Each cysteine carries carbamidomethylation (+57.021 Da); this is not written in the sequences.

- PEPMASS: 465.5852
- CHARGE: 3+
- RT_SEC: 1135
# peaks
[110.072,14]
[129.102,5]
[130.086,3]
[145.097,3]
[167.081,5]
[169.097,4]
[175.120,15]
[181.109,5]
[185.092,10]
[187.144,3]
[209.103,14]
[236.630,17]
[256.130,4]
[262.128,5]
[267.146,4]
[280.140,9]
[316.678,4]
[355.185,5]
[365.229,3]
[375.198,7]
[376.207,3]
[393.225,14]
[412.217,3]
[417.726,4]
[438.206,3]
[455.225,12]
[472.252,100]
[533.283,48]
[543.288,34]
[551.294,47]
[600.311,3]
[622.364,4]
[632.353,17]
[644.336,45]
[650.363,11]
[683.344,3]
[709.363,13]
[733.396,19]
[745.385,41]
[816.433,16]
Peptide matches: {"HAALASVTTAPAER": "almost certain, 99%"}
Formula: C59H99N19O20; Monoisotopic mass: 1393.7314 Da; Error: +1.7 ppm; Bond coverage: 10 of 13; Protein: Amidohydrolase-related domain-containing protein (SMACR_09539, A0A8S9A0V4); Organism: Sordaria macrospora; Precursor neutral mass: 1393.734 Da; Order not shown by the fragments: H1-A2, A5-S6, A12-E13
Peak annotations: {"175.120": "y1", "375.198": "y3", "472.252": "y4", "236.630": "y4^2", "543.288": "y5", "644.336": "y6", "745.385": "y7", "209.103": "b2", "280.140": "b3", "393.225": "b4", "551.294": "b6", "650.363": "b7", "376.207": "b8^2", "455.225": "y4-NH3", "262.128": "b3-H2O", "533.283": "b6-H2O", "267.146": "b6-H2O^2", "632.353": "b7-H2O", "316.678": "b7-H2O^2", "733.396": "b8-H2O", "417.726": "b9-H2O^2", "181.109": "a2", "365.229": "a4", "622.364": "a7", "169.097": "internal-AP", "110.072": "H immonium"}

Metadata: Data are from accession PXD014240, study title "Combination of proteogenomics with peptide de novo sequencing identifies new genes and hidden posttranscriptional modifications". Source organism: Sordaria macrospora. Recorded for this sample: strain: R19027 (wild type); genotype: wild type; genome: PRJNA391581; material: mycelium; time: 7 days; medium: BMM liquid medium; method: trypsin digestion, pH 8. The protein sample was treated with trypsin for digestion.